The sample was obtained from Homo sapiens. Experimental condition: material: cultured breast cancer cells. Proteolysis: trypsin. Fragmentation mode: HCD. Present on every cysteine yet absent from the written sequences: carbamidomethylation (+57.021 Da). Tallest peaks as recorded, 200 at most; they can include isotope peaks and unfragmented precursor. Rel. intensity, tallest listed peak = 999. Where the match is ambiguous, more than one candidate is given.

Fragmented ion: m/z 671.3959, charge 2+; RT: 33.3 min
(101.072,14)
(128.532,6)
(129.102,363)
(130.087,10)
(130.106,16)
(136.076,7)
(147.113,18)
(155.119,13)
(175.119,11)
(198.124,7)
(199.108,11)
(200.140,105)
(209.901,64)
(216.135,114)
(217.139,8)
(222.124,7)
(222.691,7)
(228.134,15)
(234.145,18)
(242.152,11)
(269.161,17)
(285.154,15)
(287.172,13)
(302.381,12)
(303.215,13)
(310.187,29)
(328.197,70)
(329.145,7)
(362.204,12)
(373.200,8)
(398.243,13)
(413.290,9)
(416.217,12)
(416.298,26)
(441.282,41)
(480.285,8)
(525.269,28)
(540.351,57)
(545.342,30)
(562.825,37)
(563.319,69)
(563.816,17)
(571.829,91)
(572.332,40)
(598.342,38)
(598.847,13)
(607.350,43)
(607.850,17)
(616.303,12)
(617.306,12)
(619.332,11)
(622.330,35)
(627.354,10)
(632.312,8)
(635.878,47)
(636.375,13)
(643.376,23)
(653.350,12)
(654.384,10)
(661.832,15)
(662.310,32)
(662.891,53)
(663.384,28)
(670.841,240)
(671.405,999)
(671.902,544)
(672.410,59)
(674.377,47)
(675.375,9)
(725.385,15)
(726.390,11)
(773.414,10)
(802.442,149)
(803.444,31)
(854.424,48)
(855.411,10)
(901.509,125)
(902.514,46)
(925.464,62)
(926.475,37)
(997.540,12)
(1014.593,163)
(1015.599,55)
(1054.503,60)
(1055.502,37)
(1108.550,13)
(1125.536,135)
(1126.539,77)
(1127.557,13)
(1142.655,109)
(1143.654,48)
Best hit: AKQLVQEELRK [99%]
PTMs: none | Mass error: -0.3 ppm | Share of listed intensity explained: 39% | Protein's organism: Homo sapiens | Measured neutral mass: 1340.777 Da | Order not fixed by the main ion series: none
Peak assignments: 147.113 [y1], 303.215 [y2], 416.298 [y3], 545.342 [y4], 674.377 [y5], 802.442 [y6], 901.509 [y7], 1014.593 [y8], 1142.655 [y9], 571.829 [y9 2+], 635.878 [y10 2+], 200.140 [b2], 328.197 [b3], 441.282 [b4], 540.351 [b5], 598.342 [b10 2+], 129.102 [y1-H2O], 130.087 [y1-NH3], 562.825 [y9-H2O 2+], 563.319 [y9-NH3 2+], 310.187 [b3-H2O], 413.290 [a4], 228.134 [internal VQ], 242.152 [internal QL], 101.072 [immonium Q], 130.106 [y1-H2O iso1], 563.816 [y9-NH3 2+ iso1], 572.332 [y9 2+ iso1], 598.847 [b10 2+ iso1], 636.375 [y10 2+ iso1], 675.375 [y5 iso1], 803.444 [y6 iso1], 902.514 [y7 iso1], 1015.599 [y8 iso1], 1143.654 [y9 iso1]